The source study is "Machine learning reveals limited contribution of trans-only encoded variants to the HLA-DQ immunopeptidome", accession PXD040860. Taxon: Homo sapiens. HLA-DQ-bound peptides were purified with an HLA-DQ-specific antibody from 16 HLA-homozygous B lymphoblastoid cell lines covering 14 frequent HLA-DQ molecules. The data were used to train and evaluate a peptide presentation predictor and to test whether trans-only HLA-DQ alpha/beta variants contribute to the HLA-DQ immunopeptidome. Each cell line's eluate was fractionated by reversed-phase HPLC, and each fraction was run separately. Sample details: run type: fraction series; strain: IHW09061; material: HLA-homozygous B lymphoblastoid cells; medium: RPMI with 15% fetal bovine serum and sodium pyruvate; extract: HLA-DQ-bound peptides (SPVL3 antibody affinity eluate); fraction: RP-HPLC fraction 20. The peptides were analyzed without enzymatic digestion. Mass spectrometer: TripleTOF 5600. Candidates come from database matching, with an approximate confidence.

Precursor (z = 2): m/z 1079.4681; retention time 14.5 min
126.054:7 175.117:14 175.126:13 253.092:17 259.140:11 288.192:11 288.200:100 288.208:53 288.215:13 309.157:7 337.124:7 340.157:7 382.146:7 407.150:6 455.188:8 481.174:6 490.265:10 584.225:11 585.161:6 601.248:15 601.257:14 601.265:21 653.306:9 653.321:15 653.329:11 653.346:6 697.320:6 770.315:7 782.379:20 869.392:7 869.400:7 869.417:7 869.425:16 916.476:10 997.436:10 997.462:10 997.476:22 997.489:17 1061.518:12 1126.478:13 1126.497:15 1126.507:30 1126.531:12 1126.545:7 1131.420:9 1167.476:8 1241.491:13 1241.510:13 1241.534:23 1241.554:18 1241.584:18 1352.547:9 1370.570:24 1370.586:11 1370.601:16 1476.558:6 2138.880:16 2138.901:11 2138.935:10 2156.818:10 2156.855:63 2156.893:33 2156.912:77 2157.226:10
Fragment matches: 175.117: y1, 288.200: y2, 490.265: y4, 653.329: y5, 782.379: y6, 869.400: y7, 997.462: y8, 1126.497: y9, 1241.534: y10, 1370.570: y11, 1352.547: y11-H2O, 455.188: b6-H2O, 584.225: b7-H2O, 770.315: b8-H2O
Best hit: GPSGSSEWEDEQSEYSDIR
Reliability: 0.90
PTMs: none; Formula: C89H128N24O39; Monoisotopic mass: 2156.8771 Da; Mass error: +20.7 ppm; Bond coverage: 10 of 18; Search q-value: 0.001; Residues whose order the peaks leave open: G1-W8, S16-D17